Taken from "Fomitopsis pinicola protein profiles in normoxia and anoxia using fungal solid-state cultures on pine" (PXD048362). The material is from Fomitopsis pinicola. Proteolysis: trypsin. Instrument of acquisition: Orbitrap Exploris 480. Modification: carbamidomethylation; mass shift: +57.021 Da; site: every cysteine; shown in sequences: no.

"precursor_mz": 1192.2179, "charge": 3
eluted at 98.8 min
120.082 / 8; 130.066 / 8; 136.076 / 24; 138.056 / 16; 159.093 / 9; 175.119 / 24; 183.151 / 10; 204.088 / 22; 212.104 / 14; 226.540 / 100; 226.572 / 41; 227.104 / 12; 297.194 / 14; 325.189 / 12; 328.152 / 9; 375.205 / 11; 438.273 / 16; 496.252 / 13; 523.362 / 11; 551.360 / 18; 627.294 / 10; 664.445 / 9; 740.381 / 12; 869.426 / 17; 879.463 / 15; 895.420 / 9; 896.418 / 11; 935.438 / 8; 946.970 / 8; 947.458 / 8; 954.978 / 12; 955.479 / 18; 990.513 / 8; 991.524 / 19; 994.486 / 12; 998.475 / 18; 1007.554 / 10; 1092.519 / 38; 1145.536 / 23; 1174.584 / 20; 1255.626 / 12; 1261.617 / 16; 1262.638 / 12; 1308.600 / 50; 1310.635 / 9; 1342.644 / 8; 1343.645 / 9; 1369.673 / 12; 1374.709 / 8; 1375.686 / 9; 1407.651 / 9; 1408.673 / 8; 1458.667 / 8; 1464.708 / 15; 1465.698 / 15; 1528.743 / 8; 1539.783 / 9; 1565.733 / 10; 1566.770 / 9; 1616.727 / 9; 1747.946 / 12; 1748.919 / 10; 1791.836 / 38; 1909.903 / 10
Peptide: NFLFQNMLTLQDTVMYSADSYPNGYWTAQR (about even, 60%)
Observed mass: 3573.632 Da
Labelled peaks: y1 175.119 | y9 1092.519 | y11 1342.644 | b3 375.205 | b7 895.420 | b12 1465.698 | b13 1566.770 | imm. F 120.082 | imm. Y 136.076 | imm. W 159.093 | y11 iso1 1343.645